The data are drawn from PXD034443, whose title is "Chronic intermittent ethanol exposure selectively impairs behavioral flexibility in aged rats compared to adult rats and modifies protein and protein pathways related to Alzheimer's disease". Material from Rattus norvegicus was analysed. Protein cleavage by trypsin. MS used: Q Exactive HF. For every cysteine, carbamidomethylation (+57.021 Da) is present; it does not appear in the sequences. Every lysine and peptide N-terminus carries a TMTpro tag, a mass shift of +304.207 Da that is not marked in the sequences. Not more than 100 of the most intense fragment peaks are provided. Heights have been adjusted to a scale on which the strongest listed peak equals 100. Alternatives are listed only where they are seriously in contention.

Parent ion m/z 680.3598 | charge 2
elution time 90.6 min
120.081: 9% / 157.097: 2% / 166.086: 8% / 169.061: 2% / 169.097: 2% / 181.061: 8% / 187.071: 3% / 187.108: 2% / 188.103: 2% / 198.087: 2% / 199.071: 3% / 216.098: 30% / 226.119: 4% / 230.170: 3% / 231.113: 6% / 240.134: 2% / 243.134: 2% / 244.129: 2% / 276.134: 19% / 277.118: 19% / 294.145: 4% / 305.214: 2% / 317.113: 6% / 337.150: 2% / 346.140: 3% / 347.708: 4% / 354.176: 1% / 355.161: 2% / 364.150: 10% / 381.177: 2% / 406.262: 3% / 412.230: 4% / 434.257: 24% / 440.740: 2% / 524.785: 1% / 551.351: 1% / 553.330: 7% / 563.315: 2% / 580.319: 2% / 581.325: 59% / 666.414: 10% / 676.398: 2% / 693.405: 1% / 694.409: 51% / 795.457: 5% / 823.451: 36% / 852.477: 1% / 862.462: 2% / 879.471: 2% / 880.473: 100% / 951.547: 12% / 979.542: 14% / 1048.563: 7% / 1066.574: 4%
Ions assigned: y1 (166.086), y2 (294.145), y3 (381.177), b1 (434.257), b2 (581.325), b3 (694.409), b4 (823.451), b5 (880.473), b6 (979.542), b7 (1066.574), y2-H2O (276.134), y2-NH3 (277.118), y3-NH3 (364.150), b2-H2O (563.315), b3-H2O (676.398), b5-H2O (862.462), b7-H2O (1048.563), a1 (406.262), a2 (553.330), a3 (666.414), a4 (795.457), a5 (852.477), a6 (951.547), internal GV (157.097), internal EG-H2O (169.061), internal VS-H2O (169.097), internal EG (187.071), internal VS (187.108), internal SQ-CO (188.103), internal SQ-H2O (198.087), internal SQ (216.098), internal GVS-H2O (226.119), internal IE (243.134), internal GVS (244.129), immonium F (120.081), whole tag (305.214)
Best match: EFIEGVSQF [very strong, 99%]
Precursor mass error: +0.6 ppm | Cleavages seen: 8 of 8 | Source protein: Calcineurin subunit B type 1 (Ppp3r1, P63100) | Termini: one end was not made by the enzyme